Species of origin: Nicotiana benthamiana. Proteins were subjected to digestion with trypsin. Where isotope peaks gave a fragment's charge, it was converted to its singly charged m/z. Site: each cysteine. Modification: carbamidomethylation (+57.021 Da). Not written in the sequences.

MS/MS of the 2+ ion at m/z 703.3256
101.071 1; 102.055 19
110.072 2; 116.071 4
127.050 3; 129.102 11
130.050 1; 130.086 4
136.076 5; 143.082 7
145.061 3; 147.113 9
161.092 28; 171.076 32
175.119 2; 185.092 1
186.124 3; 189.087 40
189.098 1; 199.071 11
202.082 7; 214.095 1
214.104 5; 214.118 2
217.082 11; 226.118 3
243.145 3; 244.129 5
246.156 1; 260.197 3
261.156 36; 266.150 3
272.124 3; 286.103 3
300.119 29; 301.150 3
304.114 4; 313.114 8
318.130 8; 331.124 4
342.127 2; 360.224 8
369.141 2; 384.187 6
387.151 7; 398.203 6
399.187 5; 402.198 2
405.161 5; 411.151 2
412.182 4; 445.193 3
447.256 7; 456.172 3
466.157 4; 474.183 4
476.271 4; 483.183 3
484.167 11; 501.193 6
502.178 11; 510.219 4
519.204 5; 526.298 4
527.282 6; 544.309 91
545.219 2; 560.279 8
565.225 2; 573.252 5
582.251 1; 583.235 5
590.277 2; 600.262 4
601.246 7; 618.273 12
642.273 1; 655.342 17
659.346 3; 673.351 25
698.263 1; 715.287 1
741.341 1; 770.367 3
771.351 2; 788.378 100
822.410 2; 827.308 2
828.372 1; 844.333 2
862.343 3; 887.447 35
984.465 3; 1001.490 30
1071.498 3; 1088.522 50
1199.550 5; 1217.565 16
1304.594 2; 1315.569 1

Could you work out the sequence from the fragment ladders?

Charge 2+ and m/z 703.3256 put the neutral mass of the precursor at 1404.637 Da.

We read the y series from the C-terminus, starting from water plus a proton (19.018):
y1 147.113: +128.095 = K
y2 261.156: +114.043 = N
y3 360.224: +99.068 = V
y4 447.256: +87.032 = S
y5 544.309: +97.053 = P
y6 673.351: +129.042 = E
y7 788.378: +115.027 = D
y8 887.447: +99.069 = V
y9 1001.490: +114.043 = N
y10 1088.522: +87.032 = S
y11 1217.565: +129.043 = E
y12 1304.594: +87.029 = S
Going from the last y ion to the whole peptide (MH+): 101.05 = T

b-ion ladder, read starting at the N-terminus, from a single proton (1.007):
b2 189.087: +188.080 = a gap that fits G + M, or S + T (order open)
b3 318.130: +129.043 = E
b4 405.161: +87.031 = S
b5 519.204: +114.043 = N
b6 618.273: +99.069 = V
b8 862.343: +244.070 = a gap that fits D + E, or M(+15.99) + P (order open)

Match: TSESNVDEPSVNK, calculated mass 1404.637 Da.

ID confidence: 0.99
Identified fragments: 102.055: imm E, 129.102: y1-H2O, 130.086: y1-NH3, 147.113: y1, 161.092: a2, 171.076: b2-H2O, 185.092: int(PS), 186.124: int(NV-CO), 189.087: b2, 199.071: int(SE-H2O), 202.082: int(SN), 214.118: int(NV), 217.082: int(SE), 243.145: y2-H2O, 244.129: y2-NH3, 261.156: y2, 286.103: int(SES-H2O), 300.119: b3-H2O, 301.150: int(SNV), 304.114: int(SES), 313.114: int(ESN-H2O), 318.130: b3, 331.124: int(ESN), 342.127: int(DEP), 360.224: y3, 387.151: b4-H2O, 398.203: int(PSVN), 405.161: b4, 447.256: y4, 501.193: b5-H2O, 502.178: b5-NH3, 519.204: b5, 526.298: y5-H2O, 527.282: y5-NH3, 544.309: y5, 590.277: a6, 600.262: b6-H2O, 601.246: b6-NH3, 618.273: b6, 655.342: y6-H2O, 673.351: y6, 715.287: b7-H2O, 770.367: y7-H2O, 771.351: y7-NH3, 788.378: y7, 844.333: b8-H2O, 862.343: b8, 887.447: y8, 984.465: y9-NH3, 1001.490: y9, 1071.498: y10-NH3, 1088.522: y10, 1199.550: y11-H2O, 1217.565: y11, 1304.594: y12